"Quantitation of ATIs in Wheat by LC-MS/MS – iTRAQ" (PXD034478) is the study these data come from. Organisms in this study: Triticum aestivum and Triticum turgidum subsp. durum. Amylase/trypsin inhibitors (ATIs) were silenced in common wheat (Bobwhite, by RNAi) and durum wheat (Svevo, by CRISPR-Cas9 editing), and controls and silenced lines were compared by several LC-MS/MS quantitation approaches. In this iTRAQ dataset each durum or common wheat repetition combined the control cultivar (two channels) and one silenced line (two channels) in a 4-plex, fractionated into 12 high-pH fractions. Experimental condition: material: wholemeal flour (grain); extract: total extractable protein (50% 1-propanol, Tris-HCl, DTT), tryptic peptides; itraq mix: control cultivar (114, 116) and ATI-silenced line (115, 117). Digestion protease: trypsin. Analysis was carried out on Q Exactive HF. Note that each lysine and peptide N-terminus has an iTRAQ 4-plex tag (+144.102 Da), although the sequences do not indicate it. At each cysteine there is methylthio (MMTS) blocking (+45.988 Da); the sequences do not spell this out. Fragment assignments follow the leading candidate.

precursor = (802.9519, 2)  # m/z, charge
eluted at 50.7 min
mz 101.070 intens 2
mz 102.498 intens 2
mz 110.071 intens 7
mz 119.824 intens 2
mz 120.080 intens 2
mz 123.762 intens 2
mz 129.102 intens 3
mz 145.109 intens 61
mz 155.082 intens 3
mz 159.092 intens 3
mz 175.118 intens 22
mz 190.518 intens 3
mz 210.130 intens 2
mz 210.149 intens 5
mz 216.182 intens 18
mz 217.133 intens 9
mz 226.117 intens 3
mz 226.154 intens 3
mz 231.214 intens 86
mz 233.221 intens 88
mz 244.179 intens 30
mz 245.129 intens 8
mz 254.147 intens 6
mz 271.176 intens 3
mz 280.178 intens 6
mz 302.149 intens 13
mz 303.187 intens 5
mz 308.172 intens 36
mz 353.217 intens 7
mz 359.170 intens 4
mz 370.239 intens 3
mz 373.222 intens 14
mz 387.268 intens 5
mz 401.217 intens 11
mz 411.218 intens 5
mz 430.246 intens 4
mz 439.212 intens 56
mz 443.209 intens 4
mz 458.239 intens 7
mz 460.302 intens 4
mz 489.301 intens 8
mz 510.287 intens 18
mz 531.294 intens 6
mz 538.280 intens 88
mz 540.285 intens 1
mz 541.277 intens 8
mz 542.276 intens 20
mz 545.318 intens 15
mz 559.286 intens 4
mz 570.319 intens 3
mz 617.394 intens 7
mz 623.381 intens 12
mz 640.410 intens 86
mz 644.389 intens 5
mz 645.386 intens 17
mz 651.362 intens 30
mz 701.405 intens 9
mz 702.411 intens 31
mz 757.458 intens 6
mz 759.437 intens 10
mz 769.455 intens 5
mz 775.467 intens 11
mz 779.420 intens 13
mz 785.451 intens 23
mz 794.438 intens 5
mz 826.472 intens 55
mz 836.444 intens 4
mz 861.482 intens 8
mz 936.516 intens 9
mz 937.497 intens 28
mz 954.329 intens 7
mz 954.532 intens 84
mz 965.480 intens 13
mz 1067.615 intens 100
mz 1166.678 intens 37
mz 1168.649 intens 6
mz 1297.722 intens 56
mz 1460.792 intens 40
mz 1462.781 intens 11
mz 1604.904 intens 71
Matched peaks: y(1) +R = 175.118, y(3) +VI = 387.268, y(6) +PGV = 640.410, y(7) +E = 769.455, y(8) +G = 826.472, y(9) +Q = 954.532, y(10) +I = 1067.615, y(11) +V = 1166.678, y(12) +M = 1297.722, b(1) +Y = 308.172, b(2) +M = 439.212, b(3) +V = 538.280, b(4) +I = 651.362, b(5) +Q = 779.420, b(6) +G = 836.444, b(7) +E = 965.480, y(2)-NH3 = 271.176, y(3)-NH3 = 370.239, y(6)-NH3 = 623.381, y(9)-H2O = 936.516, y(9)-NH3 = 937.497, a(1) = 280.178, a(2) = 411.218, a(3) = 510.287, parent-NH3(2+) = 794.438, int. PG = 155.082, int. PGV = 254.147, int. PGVV = 353.217, Q immonium = 101.070, whole tag = 145.109
Peptide: YMVIQGEPGVVIR (99%)
Modified residues: only the fixed ones; Theoretical neutral mass: 1603.8878 Da; Precursor mass error: +0.9 ppm; Share of listed intensity explained: 56%